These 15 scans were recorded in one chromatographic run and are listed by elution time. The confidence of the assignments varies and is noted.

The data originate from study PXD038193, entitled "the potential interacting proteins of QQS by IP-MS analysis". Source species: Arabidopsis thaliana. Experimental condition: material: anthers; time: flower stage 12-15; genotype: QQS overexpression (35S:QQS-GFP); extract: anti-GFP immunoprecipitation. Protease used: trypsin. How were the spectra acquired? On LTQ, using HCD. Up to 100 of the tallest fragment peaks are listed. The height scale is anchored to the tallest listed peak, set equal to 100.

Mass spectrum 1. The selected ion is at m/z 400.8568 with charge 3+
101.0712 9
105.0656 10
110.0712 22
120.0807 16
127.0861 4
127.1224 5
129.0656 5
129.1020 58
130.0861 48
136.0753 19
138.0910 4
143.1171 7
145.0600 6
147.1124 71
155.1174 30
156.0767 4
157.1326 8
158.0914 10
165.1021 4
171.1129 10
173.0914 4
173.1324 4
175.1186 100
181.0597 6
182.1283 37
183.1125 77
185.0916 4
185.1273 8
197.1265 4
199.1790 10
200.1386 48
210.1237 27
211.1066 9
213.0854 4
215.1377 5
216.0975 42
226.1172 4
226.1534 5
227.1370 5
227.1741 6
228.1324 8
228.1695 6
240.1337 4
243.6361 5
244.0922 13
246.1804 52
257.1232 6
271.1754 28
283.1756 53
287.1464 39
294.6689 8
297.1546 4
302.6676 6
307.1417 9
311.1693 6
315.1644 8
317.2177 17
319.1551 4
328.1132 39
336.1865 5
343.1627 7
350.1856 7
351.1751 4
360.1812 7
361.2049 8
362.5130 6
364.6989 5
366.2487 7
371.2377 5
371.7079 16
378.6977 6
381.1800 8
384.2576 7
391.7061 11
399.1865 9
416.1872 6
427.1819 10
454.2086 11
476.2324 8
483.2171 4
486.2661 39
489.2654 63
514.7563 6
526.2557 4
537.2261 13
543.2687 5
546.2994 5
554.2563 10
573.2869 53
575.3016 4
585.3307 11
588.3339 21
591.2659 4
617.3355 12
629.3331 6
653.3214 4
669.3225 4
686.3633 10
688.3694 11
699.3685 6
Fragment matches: y(1)+ +K = 147.11, y(2)+ +C(cam) = 307.14, y(3)+ +F = 454.21, y(4)+ +H = 591.27, y(8)++ = 514.76, y(9)++ +G = 543.27, y(9)+++ = 362.51, b(4)+ = 416.19, b(5)++ +P = 257.12, y(1)-H2O+ = 129.10, y(1)-NH3+ = 130.09, a(2)+ = 145.06, imm(H) = 110.07, imm(F) = 120.08
Top hit: N(deam)GSRPPHFC(cam)K (prob. 90%)
Modifications: deamidation on N1 and carbamidomethylation on C9

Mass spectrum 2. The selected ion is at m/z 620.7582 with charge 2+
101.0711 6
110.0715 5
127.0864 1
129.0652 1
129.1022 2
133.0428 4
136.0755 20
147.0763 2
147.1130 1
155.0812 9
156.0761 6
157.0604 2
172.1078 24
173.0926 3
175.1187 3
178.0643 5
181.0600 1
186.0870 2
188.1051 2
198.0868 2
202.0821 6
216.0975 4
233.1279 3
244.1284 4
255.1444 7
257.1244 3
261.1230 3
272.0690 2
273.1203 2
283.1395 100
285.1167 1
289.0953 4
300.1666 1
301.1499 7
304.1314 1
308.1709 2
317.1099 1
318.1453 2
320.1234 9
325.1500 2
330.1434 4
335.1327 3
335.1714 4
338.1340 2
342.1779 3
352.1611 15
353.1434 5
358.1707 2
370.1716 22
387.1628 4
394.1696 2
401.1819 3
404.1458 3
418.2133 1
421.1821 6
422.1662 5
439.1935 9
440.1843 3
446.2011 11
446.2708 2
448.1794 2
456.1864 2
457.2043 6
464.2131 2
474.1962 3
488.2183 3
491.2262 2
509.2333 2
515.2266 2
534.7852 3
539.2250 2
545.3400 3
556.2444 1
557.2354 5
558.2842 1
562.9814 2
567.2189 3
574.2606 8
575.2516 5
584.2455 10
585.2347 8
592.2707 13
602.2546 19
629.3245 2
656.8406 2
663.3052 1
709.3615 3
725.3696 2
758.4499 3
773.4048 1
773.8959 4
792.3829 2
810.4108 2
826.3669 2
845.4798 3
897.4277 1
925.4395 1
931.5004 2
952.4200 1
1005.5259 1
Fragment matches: y(1)+ +H = 156.08, y(2)+ +T = 257.12, y(3)+ +T = 358.17, y(5)+ +SL = 558.28, y(6)+ +A = 629.32, y(7)+ +Y = 792.38, y(8)+ +C(cam) = 952.42, b(2)+ +C(cam)Q = 289.10, b(2)-NH3+ = 272.07, a(1)+ = 133.04, imm(Q) = 101.07, imm(H) = 110.07, imm(Y) = 136.08
Top hit: C(cam)QC(cam)YASLTTH (prob. 90%)
Modifications: carbamidomethylation on C1 and carbamidomethylation on C3
Peptide ends: one end was not made by the enzyme

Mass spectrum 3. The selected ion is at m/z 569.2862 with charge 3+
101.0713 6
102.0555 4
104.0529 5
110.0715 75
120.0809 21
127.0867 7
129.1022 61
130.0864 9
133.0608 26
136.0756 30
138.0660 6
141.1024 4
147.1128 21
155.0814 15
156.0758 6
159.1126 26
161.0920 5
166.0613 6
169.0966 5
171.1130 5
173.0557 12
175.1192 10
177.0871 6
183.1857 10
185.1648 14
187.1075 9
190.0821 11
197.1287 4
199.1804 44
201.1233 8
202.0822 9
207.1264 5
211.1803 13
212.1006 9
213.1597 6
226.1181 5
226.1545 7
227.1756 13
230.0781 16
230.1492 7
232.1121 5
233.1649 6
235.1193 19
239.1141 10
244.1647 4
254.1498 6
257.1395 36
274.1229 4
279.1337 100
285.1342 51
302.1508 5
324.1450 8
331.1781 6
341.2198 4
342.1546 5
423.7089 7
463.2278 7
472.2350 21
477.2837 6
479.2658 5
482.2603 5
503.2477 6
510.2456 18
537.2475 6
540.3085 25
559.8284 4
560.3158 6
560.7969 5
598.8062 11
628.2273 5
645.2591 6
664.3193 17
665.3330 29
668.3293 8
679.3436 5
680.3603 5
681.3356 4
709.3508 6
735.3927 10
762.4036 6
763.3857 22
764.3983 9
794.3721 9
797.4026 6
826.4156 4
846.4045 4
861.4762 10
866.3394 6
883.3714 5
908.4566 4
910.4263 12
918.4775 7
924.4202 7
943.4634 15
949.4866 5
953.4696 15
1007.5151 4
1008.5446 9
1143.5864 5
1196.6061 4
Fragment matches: y(2)+ +PY = 279.13, y(6)+ = 709.35, y(7)+ +H = 846.40, y(7)++ = 423.71, y(8)+ +P = 943.46, y(8)++ = 472.24, y(11)+ +PGV = 1196.61, y(11)++ = 598.81, b(2)+ +HF = 285.13, b(3)+ +G = 342.15, b(5)+ +PA = 510.25, b(7)+ +PG = 664.32, b(8)+ +V = 763.39, y(8)-H2O++ = 463.23, b(3)-H2O+ = 324.15, a(2)+ = 257.14, a(8)+ = 735.39, int(GPA) = 226.12, int(PGV) = 254.15, int(FGP) = 302.15, int(PHSNTK) = 665.33, imm(H) = 110.07, imm(F) = 120.08, imm(Y) = 136.08
Top hit: HFGPAPGVPHSNTKPY (prob. 99%)
Modifications: none
Peptide ends: one end was not made by the enzyme

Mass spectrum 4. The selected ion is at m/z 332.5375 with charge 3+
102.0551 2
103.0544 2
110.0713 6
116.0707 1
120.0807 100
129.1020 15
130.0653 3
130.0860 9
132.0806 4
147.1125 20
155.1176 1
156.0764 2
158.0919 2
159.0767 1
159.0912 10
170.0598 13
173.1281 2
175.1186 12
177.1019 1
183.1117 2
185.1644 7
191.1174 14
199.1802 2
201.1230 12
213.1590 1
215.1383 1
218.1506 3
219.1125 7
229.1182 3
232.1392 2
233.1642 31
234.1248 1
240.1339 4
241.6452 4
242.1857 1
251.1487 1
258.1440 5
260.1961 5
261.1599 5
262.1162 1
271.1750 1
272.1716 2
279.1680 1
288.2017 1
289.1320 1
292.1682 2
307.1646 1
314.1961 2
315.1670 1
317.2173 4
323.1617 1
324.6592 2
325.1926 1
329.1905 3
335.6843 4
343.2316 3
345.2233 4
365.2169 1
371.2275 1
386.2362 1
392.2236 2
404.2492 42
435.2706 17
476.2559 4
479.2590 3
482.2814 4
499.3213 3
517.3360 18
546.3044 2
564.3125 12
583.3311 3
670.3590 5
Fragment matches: y(1)+ +R = 175.12, y(2)+ +G = 232.14, y(3)+ +L = 345.22, y(4)+ +H = 482.28, y(4)++ = 241.65, y(5)+ +T = 583.33, y(5)++ = 292.17, y(6)+ +S = 670.36, y(6)++ = 335.68, y(7)++ +L = 392.22, b(2)+ +VI = 213.16, y(1)-NH3+ = 158.09, a(2)+ = 185.16, imm(H) = 110.07
Top hit: VILSTHLGR (prob. 90%)
Modifications: none

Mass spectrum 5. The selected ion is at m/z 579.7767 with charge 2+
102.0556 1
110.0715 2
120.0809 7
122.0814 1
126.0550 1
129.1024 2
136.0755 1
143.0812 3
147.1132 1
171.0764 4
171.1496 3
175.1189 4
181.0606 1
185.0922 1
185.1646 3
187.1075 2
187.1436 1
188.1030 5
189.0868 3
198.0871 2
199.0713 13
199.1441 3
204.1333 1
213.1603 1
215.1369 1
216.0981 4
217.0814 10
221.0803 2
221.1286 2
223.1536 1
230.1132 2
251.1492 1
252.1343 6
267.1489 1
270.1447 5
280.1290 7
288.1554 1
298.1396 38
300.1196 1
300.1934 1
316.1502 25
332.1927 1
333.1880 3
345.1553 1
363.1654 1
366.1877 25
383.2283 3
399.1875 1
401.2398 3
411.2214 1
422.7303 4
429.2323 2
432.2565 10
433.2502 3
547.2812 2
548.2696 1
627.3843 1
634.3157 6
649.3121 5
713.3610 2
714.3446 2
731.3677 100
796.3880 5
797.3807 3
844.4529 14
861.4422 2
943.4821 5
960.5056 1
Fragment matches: y(1)+ +K = 147.11, y(2)+ +G = 204.13, y(4)+ +GA = 332.19, y(7)+ +SET = 649.31, y(8)+ +F = 796.39, b(2)+ +NT = 216.10, b(3)+ +F = 363.17, y(1)-H2O+ = 129.10, y(2)-NH3+ = 187.11, y(7)-H2O++ = 316.15, b(2)-H2O+ = 198.09, b(2)-NH3+ = 199.07, b(3)-H2O+ = 345.16, a(2)+ = 188.10, imm(E) = 102.06, imm(F) = 120.08
Top hit: NTFFSETGAGK (prob. 99%)
Modifications: none
Peptide ends: one end was not made by the enzyme

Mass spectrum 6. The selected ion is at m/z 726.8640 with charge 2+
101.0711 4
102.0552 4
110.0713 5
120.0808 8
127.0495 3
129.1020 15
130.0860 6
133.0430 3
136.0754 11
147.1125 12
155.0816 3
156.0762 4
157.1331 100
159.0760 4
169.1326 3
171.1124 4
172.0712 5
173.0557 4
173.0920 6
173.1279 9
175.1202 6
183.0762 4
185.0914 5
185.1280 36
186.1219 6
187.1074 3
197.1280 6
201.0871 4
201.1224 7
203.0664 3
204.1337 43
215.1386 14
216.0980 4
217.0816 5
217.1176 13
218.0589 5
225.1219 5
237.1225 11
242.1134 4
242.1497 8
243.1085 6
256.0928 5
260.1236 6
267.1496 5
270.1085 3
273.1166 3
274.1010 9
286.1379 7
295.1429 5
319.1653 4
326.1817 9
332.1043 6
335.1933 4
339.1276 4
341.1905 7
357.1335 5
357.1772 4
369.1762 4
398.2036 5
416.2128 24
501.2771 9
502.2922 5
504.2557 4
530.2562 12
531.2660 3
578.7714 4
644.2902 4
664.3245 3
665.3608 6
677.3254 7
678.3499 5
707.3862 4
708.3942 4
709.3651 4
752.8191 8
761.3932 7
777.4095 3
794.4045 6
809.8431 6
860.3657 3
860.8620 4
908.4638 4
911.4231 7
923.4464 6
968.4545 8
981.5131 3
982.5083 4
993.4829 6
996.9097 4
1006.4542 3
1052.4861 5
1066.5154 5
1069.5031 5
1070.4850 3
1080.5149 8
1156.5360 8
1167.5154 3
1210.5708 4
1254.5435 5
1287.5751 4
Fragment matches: y(1)+ +K = 147.11, y(2)+ +G = 204.13, y(3)+ +H = 341.19, y(4)+ +Y = 504.26, y(7)+ +GTV = 761.39, y(8)+ +F = 908.46, y(10)+ +GT = 1066.52, y(12)+ +GS = 1210.57, y(1)-H2O+ = 129.10, y(1)-NH3+ = 130.09, y(2)-H2O+ = 186.12, y(2)-NH3+ = 187.11, b(2)-H2O+ = 225.12, b(4)-H2O+ = 369.18, a(1)+ = 102.06, a(2)+ = 215.14, imm(H) = 110.07, imm(F) = 120.08, imm(Y) = 136.08
Top hit: ELGSGTFGTVYHGK (prob. 90%)
Modifications: none

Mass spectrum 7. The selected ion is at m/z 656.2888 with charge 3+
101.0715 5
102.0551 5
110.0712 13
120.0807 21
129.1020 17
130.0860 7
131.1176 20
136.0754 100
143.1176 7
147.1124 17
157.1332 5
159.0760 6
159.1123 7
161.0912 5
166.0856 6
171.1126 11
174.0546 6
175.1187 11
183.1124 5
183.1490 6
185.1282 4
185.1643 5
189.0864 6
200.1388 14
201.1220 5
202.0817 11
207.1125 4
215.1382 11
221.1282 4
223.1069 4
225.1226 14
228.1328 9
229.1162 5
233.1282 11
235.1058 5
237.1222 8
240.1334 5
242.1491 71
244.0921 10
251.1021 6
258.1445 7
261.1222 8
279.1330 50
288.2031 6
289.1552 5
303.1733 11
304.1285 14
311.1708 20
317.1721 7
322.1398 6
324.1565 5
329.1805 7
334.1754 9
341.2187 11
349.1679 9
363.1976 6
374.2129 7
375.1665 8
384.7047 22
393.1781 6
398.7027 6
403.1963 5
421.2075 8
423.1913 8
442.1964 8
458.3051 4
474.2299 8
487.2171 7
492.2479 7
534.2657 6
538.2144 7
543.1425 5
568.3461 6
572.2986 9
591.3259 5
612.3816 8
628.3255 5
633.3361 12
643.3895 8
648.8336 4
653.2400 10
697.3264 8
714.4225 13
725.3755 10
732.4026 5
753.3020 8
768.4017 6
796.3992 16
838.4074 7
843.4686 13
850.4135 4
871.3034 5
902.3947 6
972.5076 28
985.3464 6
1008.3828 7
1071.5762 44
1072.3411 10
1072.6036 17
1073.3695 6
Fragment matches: y(1)+ +K = 147.11, y(3)+ +M(ox)E = 423.19, y(4)+ +D = 538.21, y(5)+ +D = 653.24, y(6)+ +W(diox) = 871.30, y(7)+ +N = 985.35, y(15)++ = 902.39, b(2)+ +YP = 261.12, b(3)+ +I = 374.21, b(6)+ +EHG = 697.33, b(6)++ = 349.17, b(7)+ +V = 796.40, b(7)++ = 398.70, y(1)-H2O+ = 129.10, y(1)-NH3+ = 130.09, y(2)-H2O+ = 258.14, y(8)-CH4SO+ = 1008.38, a(2)+ = 233.13, a(7)+ = 768.40, int(PIEHG) = 534.27, int(PIEHGV) = 633.34, imm(E) = 102.06, imm(H) = 110.07, imm(Y) = 136.08
Top hit: YPIEHGVVSNW(diox)DDM(ox)EK (prob. 75%); anything else (prob. 25%)

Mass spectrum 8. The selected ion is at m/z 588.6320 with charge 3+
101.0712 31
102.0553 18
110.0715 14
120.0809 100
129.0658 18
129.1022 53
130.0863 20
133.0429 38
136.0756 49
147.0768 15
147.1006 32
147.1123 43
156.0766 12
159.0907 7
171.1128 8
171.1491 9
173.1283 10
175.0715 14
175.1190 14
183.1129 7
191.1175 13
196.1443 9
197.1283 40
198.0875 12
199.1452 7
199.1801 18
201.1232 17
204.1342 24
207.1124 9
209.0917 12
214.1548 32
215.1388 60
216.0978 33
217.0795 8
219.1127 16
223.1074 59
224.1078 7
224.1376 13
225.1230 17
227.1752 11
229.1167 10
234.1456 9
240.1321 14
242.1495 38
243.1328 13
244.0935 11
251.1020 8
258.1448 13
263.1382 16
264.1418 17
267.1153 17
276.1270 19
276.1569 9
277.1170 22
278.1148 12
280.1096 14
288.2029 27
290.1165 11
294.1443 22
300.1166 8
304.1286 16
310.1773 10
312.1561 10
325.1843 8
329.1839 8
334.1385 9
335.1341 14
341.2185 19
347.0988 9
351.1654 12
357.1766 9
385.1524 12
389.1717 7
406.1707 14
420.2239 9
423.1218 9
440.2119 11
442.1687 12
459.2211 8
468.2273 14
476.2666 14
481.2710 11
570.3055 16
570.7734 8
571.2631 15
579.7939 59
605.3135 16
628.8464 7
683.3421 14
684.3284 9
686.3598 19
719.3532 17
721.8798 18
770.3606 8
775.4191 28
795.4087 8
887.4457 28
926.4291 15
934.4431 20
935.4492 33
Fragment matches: y(1)+ +K = 147.11, y(2)+ +G = 204.13, y(8)+ = 887.45, y(11)++ +LQK = 628.85, y(12)++ +D = 686.36, y(13)++ +A = 721.88, y(14)++ +F = 795.41, b(2)+ +SS = 175.07, y(1)-H2O+ = 129.10, y(1)-NH3+ = 130.09, b(3)-H2O+ = 304.13, a(2)+ = 147.08, a(3)+ = 294.14, imm(Q) = 101.07, imm(E) = 102.06, imm(F) = 120.08
Top hit: SSFADLQKPQTELDGK (prob. 90%)
Modifications: none
Peptide ends: one end was not made by the enzyme

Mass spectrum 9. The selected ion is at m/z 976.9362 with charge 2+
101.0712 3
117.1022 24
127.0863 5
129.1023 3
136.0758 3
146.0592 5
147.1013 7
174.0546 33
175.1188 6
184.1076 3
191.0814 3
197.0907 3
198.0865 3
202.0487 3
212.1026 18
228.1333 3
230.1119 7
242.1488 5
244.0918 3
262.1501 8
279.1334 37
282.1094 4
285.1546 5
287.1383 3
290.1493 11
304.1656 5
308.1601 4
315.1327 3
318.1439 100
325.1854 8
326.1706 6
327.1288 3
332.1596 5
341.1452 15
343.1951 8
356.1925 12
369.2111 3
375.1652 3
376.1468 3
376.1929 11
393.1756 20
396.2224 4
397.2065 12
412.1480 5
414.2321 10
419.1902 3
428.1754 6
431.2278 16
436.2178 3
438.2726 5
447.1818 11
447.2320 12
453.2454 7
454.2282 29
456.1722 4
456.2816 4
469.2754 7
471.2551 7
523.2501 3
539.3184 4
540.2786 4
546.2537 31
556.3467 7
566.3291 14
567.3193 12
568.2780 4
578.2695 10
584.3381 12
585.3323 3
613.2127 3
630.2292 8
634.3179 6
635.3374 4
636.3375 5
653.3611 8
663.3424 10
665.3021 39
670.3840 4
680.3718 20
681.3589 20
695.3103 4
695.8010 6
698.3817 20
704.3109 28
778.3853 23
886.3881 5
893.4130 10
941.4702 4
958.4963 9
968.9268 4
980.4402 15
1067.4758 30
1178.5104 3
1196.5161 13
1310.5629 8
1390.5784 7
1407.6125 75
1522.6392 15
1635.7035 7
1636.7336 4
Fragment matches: y(1)+ +R = 175.12, y(2)+ +S = 262.15, y(3)+ +N = 376.19, y(4)+ +A = 447.23, y(5)+ +M = 578.27, y(6)+ +S = 665.30, y(7)+ +I = 778.39, y(8)+ +D = 893.41, y(9)+ +S = 980.44, y(10)+ +S = 1067.48, y(11)+ +E = 1196.52, y(12)+ +N = 1310.56, y(13)+ +P = 1407.61, y(13)++ = 704.31, y(14)+ +D = 1522.64, b(2)+ +VW(diox) = 318.14, b(3)+ +L = 431.23, b(4)+ +D = 546.25, b(7)+ +PNE = 886.39, y(11)-H2O+ = 1178.51, y(13)-NH3+ = 1390.58, y(13)-H2O++ = 695.31, y(13)-NH3++ = 695.80, a(2)+ = 290.15, int(PN-CO) = 184.11, int(PN) = 212.10, int(NE) = 244.09, int(W(diox)L-CO) = 304.17, int(LDP) = 326.17, int(DPN) = 327.13, int(W(diox)L) = 332.16, int(PNE) = 341.15, int(PNES) = 428.18, int(DPNE) = 456.17
Top hit: VW(diox)LDPNESSDISMANSR (prob. 90%)
Modifications: dioxidation on W2

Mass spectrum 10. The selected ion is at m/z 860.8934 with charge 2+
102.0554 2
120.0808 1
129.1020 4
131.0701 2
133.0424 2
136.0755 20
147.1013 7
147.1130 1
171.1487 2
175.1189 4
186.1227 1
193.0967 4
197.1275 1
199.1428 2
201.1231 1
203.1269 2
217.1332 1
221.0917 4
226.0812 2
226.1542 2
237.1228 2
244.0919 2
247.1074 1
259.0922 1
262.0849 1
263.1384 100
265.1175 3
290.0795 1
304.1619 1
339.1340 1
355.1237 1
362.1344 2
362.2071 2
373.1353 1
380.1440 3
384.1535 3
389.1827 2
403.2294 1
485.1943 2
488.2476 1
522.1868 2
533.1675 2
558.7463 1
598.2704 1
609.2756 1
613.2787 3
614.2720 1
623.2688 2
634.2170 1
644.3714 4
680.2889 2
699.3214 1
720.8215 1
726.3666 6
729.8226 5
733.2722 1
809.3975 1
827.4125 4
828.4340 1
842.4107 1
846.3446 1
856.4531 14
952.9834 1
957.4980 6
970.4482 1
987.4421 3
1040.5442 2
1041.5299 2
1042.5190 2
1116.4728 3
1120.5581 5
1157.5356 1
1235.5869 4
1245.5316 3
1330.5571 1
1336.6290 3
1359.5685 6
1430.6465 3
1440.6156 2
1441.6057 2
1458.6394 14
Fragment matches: y(1)+ +R = 175.12, y(2)+ +E = 304.16, y(3)+ +V = 403.23, y(5)+ +QI = 644.37, y(7)+ +PD = 856.45, y(8)+ +T = 957.50, y(9)+ +Y = 1120.56, y(10)+ +D = 1235.59, y(11)+ +T = 1336.63, b(2)+ +GY = 221.09, b(3)+ +Y = 384.15, b(4)+ +T = 485.19, a(2)+ = 193.10, int(YTD-H2O) = 362.13, int(YTD) = 380.14, imm(E) = 102.06, imm(Y) = 136.08
Top hit: GYYTDYTPDQIVER at M+1 (prob. 90%)
Modifications: none

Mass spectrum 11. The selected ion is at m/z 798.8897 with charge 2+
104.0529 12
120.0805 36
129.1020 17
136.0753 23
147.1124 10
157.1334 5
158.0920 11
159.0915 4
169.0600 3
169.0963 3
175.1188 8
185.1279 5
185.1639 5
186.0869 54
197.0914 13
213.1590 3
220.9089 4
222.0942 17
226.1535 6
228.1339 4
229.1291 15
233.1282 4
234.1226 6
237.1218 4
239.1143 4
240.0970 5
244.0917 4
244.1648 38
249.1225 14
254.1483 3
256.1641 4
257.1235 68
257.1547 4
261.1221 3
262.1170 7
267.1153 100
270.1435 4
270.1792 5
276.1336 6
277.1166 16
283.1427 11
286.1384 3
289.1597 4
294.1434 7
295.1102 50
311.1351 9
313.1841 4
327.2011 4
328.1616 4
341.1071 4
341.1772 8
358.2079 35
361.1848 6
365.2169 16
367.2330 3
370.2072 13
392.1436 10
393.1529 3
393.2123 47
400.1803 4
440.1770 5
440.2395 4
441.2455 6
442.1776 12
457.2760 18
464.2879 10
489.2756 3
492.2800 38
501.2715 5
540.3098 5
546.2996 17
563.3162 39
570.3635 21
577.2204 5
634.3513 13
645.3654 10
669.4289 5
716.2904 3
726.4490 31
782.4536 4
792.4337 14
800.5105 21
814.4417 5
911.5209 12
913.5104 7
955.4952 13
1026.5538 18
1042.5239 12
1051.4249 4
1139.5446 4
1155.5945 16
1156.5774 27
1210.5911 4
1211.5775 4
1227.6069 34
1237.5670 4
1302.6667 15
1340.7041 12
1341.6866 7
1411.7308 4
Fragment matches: y(1)+ +K = 147.11, y(2)+ +P = 244.16, y(3)+ +N = 358.21, y(4)+ +V = 457.28, y(5)+ +I = 570.36, y(6)+ +V = 669.43, y(7)+ +G = 726.45, y(9)+ +NA = 911.52, y(10)+ +D = 1026.55, y(11)+ +E = 1155.59, y(12)+ +F = 1302.67, b(2)+ +MY = 295.11, b(3)+ +F = 442.18, y(1)-H2O+ = 129.10, y(2)-H2O+ = 226.15, y(3)-NH3+ = 341.18, a(2)+ = 267.12, int(AGV) = 228.13, int(GVI) = 270.18, int(IVN) = 327.20, int(FED) = 392.14, int(YFE) = 440.18, imm(M) = 104.05, imm(F) = 120.08, imm(Y) = 136.08
Top hit: MYFEDNAGVIVNPK (prob. 99%)
Modifications: none
Peptide ends: one end was not made by the enzyme

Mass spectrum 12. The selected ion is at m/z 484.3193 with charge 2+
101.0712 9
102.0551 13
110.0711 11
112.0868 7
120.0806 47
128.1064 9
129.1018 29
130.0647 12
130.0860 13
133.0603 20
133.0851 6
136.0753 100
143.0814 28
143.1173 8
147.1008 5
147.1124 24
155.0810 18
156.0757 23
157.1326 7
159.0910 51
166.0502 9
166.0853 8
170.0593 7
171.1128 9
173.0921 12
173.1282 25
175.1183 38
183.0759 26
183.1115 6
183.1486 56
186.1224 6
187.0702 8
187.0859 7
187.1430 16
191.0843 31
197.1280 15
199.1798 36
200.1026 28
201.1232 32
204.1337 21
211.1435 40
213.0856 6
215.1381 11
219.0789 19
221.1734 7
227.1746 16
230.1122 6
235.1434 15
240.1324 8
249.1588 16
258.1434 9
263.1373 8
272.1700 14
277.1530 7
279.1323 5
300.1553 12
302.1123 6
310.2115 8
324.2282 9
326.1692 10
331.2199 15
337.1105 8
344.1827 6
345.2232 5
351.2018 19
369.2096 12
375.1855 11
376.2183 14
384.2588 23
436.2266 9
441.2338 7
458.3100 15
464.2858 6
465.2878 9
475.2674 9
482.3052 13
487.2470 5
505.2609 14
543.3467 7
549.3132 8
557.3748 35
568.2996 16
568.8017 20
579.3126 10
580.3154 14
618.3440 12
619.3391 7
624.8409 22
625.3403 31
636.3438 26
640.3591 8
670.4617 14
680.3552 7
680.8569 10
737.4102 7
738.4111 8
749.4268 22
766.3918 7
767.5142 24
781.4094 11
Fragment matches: y(1)+ +R = 175.12, y(3)+ +LG = 345.22, y(4)+ +I = 458.31, y(5)+ +V = 557.37, y(6)+ +L = 670.46, y(7)+ +P = 767.51, y(7)++ = 384.26, b(2)+ +VT = 201.12, b(2)-H2O+ = 183.11, a(2)+ = 173.13, imm(R-NH3) = 112.09
Top hit: VTPLVILGR (prob. 90%)
Modifications: none
Peptide ends: one end was not made by the enzyme

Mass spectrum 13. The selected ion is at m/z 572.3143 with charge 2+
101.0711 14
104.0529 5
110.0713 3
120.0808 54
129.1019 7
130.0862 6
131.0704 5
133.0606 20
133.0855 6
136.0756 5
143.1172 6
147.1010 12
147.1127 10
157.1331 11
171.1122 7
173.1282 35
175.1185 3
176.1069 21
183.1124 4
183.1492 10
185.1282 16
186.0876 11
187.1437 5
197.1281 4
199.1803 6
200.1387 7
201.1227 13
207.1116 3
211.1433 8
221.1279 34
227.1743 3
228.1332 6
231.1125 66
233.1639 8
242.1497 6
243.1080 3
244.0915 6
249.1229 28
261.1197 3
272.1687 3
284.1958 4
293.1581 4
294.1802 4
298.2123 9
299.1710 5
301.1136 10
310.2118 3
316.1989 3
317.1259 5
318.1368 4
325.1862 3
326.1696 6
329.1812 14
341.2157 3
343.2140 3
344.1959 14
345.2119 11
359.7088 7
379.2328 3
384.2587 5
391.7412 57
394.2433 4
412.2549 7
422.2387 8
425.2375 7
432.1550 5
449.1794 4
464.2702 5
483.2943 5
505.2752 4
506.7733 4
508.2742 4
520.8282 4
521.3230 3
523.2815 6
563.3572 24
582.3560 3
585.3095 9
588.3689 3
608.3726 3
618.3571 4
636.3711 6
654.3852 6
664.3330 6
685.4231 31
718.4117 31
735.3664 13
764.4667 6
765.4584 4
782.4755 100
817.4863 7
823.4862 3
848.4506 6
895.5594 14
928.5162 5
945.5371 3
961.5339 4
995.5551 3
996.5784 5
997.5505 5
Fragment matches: y(1)+ +N = 133.06, y(2)+ +Q = 261.12, y(3)+ +G = 318.14, y(4)+ +M = 449.18, b(2)+ +IG = 171.11, b(3)+ +L = 284.20, b(5)+ +AG = 412.25, y(2)-H2O+ = 243.11, y(2)-NH3+ = 244.09, y(3)-NH3+ = 301.11, y(4)-NH3+ = 432.16, b(5)-H2O+ = 394.24, a(2)+ = 143.12, a(5)+ = 384.26, imm(Q) = 101.07, imm(M) = 104.05
Top hit: IGLAGLAVMGQN (prob. 90%)
Modifications: none
Peptide ends: one end was not made by the enzyme

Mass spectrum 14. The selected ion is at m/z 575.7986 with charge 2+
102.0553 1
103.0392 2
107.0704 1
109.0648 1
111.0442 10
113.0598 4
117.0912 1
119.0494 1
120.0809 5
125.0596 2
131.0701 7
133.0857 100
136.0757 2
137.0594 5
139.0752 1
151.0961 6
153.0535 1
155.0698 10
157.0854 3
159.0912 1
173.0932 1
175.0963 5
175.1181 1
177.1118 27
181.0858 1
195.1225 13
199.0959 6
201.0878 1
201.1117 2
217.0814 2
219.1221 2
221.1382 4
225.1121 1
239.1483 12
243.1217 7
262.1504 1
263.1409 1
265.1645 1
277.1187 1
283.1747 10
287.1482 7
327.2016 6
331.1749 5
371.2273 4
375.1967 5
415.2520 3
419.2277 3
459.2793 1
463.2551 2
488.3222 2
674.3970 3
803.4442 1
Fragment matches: y(1)+ +R = 175.12, y(2)+ +S = 262.15, y(4)+ +LI = 488.32, y(5)+ +W = 674.40, y(6)+ +E = 803.44, b(2)+ +EA = 201.09, a(1)+ = 102.06, a(2)+ = 173.09, imm(F) = 120.08, imm(W) = 159.09
Top hit: EAFEWLISR (prob. 80%); anything else (prob. 20%)

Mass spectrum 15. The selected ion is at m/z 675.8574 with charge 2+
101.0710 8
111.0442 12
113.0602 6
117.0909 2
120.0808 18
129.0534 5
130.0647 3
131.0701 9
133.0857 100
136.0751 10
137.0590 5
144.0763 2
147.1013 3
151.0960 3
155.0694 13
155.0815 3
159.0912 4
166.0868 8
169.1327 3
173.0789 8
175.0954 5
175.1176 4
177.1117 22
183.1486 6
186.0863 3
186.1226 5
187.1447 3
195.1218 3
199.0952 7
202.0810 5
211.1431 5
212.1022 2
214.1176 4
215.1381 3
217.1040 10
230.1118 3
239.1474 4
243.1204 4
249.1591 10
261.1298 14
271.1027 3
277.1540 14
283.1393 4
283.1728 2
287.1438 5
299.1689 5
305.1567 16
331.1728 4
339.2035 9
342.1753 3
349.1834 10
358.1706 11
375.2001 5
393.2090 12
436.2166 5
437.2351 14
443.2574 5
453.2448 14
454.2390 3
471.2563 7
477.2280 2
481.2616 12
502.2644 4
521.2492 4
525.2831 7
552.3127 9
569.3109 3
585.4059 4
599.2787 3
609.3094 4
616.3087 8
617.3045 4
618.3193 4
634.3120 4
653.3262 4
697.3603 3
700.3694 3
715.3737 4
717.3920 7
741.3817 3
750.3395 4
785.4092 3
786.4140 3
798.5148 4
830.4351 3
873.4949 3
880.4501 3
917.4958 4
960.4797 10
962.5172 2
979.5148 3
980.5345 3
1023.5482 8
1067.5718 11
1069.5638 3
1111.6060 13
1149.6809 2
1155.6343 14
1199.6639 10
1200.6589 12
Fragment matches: y(1)+ +F = 166.09, y(6)+ = 717.39, y(7)+ +Y = 880.45, b(4)+ = 358.17, b(5)+ +I = 471.26, b(6)+ +Y = 634.31, y(6)-NH3+ = 700.37, b(2)-H2O+ = 155.08, b(3)-H2O+ = 283.14, b(5)-H2O+ = 453.24, b(6)-H2O+ = 616.31, b(6)-NH3+ = 617.30, a(5)+ = 443.26, imm(Q) = 101.07, imm(F) = 120.08, imm(Y) = 136.08
Top hit: ATQGIYPLQNVF (prob. 65%); anything else (prob. 35%)